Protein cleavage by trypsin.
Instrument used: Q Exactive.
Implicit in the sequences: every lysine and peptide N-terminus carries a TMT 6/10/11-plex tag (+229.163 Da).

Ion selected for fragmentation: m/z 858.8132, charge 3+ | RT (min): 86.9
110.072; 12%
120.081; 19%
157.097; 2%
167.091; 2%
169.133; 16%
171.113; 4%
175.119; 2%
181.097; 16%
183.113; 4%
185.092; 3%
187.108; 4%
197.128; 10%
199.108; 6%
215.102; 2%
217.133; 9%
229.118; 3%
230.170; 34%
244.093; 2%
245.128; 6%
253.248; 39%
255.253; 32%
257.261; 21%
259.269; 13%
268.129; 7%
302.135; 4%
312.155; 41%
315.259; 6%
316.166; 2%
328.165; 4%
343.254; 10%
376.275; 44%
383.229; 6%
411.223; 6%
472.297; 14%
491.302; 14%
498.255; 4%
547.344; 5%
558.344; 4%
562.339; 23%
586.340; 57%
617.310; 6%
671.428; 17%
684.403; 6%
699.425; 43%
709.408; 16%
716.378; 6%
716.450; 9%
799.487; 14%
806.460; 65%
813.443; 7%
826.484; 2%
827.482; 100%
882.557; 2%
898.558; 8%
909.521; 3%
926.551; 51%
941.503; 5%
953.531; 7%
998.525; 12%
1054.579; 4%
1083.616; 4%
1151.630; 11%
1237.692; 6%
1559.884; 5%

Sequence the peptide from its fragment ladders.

A neutral mass of 2573.418 Da follows from the precursor at m/z 858.8132 with charge 3+.

y ions read from the C-terminal end; the starting point is water plus a proton (19.018):
y1 376.275: +357.257 = K(+229.16)
y2 491.302: +115.027 = D
y3 562.339: +71.037 = A
y4 709.408: +147.069 = F
y5 806.460: +97.052 = P
y6 953.531: +147.071 = F
y7 1054.579: +101.048 = T
y8 1151.630: +97.051 = P
What remains between the final y ion and the whole peptide (MH+)? 1422.80 = an unread stretch

b series, N-terminal residue first, counted from a proton (1.007):
b1 343.254: +342.247 = L/I with the terminal +229.16
b2 472.297: +129.043 = E
b3 586.340: +114.043 = N
b4 699.425: +113.085 = L/I
b5 827.482: +128.057 = Q
b6 926.551: +99.069 = V
b? 1237.692: +311.141 = an unread stretch

The complement of y 1151.630 lies 186.11 from b 1237.692: a gap that could be S + V

That gives LENLQV[gap 311.141][gap 186.11]PTFPFADK; these steps do not settle the rest. Mass does not tell L from I, so L stands for either.

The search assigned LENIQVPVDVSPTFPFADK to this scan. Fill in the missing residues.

311.141 = PVD (calculated 311.148)
186.11 = VS (calculated 186.100)
The peptide's calculated mass is 2573.415 Da.

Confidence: 99%
Annotated peaks:
| m/z | ion |
|---|---|
| 827.482 | b5 |
| 806.460 | y5 |
| 586.340 | b3 |
| 926.551 | b6 |
| 376.275 | y1 |
| 699.425 | b4 |
| 312.155 | int. PVD |
| 230.170 | intact tag |
| 562.339 | y3 |
| 120.081 | immonium F |
| 671.428 | a4 |
| 169.133 | int. VP-CO |
| 181.097 | int. PT-H2O |
| 709.408 | y4 |
| 491.302 | y2 |
| 799.487 | a5 |
| 472.297 | b2 |
| 1151.630 | y8 |
| 343.254 | b1 |
| 197.128 | int. VP |
| 217.133 | int. FP-CO |
| 898.558 | a6 |
| 953.531 | y6 |
| 411.223 | int. VPVD |
| 1237.692 | b9 |
| 245.128 | int. FP |
| 199.108 | int. PT |
| 315.259 | a1 |
| 171.113 | int. PT-CO |
| 558.344 | a3 |
| 498.255 | int. PVDVS |
| 187.108 | int. VS |
| 1054.579 | y7 |
| 302.135 | int. DVS |
| 909.521 | b6-NH3 |
| 185.092 | int. SP |
| 316.166 | int. PFA |
| 244.093 | int. EN |
| 157.097 | int. SP-CO |
| 215.102 | int. VD |